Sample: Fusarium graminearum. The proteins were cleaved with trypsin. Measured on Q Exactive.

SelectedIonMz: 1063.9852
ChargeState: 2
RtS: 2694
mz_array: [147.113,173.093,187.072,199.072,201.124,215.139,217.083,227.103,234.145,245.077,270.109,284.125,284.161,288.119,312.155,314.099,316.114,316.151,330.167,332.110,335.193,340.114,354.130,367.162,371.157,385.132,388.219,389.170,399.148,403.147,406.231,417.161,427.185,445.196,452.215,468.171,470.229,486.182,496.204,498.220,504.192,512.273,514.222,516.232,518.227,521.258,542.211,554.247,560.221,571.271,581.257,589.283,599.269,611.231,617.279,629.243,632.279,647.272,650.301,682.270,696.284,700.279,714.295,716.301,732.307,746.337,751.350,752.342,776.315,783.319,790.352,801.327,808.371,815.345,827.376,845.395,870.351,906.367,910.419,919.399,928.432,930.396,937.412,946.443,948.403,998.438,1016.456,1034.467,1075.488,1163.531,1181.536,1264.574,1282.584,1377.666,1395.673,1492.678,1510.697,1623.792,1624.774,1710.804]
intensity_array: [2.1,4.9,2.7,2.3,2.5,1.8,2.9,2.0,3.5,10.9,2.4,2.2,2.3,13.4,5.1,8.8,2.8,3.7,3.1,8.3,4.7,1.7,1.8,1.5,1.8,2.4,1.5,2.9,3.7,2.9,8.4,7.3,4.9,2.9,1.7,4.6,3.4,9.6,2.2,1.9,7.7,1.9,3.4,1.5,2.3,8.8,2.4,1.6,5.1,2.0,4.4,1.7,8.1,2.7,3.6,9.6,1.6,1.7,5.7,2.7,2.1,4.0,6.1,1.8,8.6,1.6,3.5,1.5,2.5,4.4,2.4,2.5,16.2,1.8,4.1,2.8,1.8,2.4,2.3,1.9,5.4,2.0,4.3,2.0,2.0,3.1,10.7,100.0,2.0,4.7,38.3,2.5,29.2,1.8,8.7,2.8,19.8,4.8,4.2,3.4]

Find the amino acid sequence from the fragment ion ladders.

At charge 2+, a precursor m/z of 1063.9852 gives a neutral mass of 2125.956 Da.

For the y series, read from the C-terminus and start from water plus a proton (19.018):
y1 147.113: +128.095 = K
y2 234.145: +87.032 = S
y3 335.193: +101.048 = T
y4 406.231: +71.038 = A
y5 521.258: +115.027 = D
y6 650.301: +129.043 = E
y7 751.350: +101.049 = T
y8 808.371: +57.021 = G
y9 937.412: +129.041 = E
y10 1034.467: +97.055 = P
y11 1181.536: +147.069 = F
y12 1282.584: +101.048 = T
y13 1395.673: +113.089 = L/I
y14 1510.697: +115.024 = D
y15 1623.792: +113.095 = L/I
y16 1710.804: +87.012 = S
From the last y ion to the whole peptide (MH+): 416.16 = a gap (residues unknown)

b-ion series, N-terminus onward, starting at 1.007 (a proton):
b2 173.093: +172.086 = a gap that may be A + T (this step gives no order)
b3 288.119: +115.026 = D
b4 417.161: +129.042 = E
b5 504.192: +87.031 = S
b6 617.279: +113.087 = L/I
b7 732.307: +115.028 = D
b8 845.395: +113.088 = L/I
b9 946.443: +101.048 = T

That gives {172.086}DESLDLTFPEGTEDATSK; these steps do not settle the rest. Each L may be isoleucine.

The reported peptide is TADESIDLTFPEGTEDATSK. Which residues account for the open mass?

The gap of 172.086 is TA, calculated 172.085.
The whole peptide comes to 2125.954 Da, against 2125.956 measured.

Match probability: 0.99
Labelled peaks: 147.11 is y1; 173.09 is b2; 187.07 is int(AD); 199.07 is int(ES-H2O); 201.12 is int(SI); 215.14 is int(LT); 217.08 is int(ES); 227.10 is int(PE); 234.15 is y2; 245.08 is int(DE); 270.11 is b3-H2O; 284.13 is int(PEG); 288.12 is b3; 312.16 is int(ESI-H2O); 314.10 is int(DES-H2O); 316.11 is int(ADE); 316.15 is int(SID); 330.17 is int(ESI); 332.11 is int(DES); 335.19 is y3; 388.22 is y4-H2O; 389.17 is a4; 399.15 is b4-H2O; 403.15 is int(ADES); 406.23 is y4; 417.16 is b4; 445.20 is int(DESI); 486.18 is b5-H2O; 504.19 is b5; 521.26 is y5; 589.28 is a6; 599.27 is b6-H2O; 617.28 is b6; 629.24 is int(PEGTED); 650.30 is y6; 714.30 is b7-H2O; 732.31 is b7; 751.35 is y7; 808.37 is y8; 827.38 is b8-H2O; 845.40 is b8; 919.40 is y9-H2O; 928.43 is b9-H2O; 937.41 is y9; 946.44 is b9; 1016.46 is y10-H2O; 1034.47 is y10; 1075.49 is b10-H2O; 1163.53 is y11-H2O; 1181.54 is y11; 1264.57 is y12-H2O; 1282.58 is y12; 1377.67 is y13-H2O; 1395.67 is y13; 1492.68 is y14-H2O; 1510.70 is y14; 1623.79 is y15; 1710.80 is y16